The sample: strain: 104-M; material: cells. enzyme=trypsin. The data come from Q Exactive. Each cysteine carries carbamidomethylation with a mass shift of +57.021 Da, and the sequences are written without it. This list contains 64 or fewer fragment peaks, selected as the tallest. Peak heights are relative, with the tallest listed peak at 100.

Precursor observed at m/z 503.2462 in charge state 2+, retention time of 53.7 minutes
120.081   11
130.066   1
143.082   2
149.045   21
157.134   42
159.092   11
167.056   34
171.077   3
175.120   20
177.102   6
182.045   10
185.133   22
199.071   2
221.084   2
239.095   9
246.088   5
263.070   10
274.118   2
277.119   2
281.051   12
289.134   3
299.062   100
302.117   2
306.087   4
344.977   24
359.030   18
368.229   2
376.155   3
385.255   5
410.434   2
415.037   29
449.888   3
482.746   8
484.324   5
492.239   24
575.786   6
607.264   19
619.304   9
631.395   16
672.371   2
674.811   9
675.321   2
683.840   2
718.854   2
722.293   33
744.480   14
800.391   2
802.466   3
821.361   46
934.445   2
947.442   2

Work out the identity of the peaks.
y1: 175.120
y3: 492.239
y4: 607.264
y5: 722.293
y6: 821.361
y7: 934.445
y2-NH3: 289.134
a2: 157.134
W immonium: 159.092

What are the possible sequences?
1. ALVDDWMR: 99%

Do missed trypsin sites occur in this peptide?
None were missed.